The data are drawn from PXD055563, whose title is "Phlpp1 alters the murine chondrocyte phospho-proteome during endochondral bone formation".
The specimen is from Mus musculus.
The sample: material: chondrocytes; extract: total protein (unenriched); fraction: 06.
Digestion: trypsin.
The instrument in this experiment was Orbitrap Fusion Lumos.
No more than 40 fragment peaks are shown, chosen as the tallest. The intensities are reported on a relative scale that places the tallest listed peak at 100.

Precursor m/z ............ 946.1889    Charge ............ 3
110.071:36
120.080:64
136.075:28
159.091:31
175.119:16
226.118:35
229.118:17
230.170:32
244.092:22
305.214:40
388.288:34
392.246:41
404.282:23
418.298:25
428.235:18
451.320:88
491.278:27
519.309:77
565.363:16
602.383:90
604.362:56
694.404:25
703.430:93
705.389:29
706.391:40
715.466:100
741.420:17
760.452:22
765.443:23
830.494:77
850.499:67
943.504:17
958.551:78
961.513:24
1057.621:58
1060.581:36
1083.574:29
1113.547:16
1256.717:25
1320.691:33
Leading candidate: [TMTpro]-SPLLDQVQAFLPQMAQANEK[TMTpro]
P(correct): 0.98
Formula: C114[13C]14H208N28[15N]4O37S
Error: -0.0 ppm
Share of listed intensity explained: 50%
Bond coverage: 11 of 19
From protein: NOP protein chaperone 1 (Nopchap1, Q9CX66)
Residues: 66-85
Species: Mus musculus
Residues the ladder does not order: P2-L3, Q8-A9, F10-L11, P12-Q16, N18-E19
Fragment matches: 451.320 is y1; 694.404 is y3; 765.443 is y4; 1320.691 is y9; 392.246 is b1; 602.383 is b3; 715.466 is b4; 830.494 is b5; 958.551 is b6; 1057.621 is b7; 1256.717 is b9; 226.118 is internal PQ; 229.118 is internal LD; 244.092 is internal DQ; 120.080 is immonium F; 305.214 is whole tag
Apparently also in the isolation window: [TMTpro]-ADIVFLTDASWSIGDDNFNK[TMTpro], 3+, precursor 946.16. Ions: 491.278 is b2; 565.363 is y2; 604.362 is b3; 703.430 is b4; 850.499 is b5; 1113.547 is y7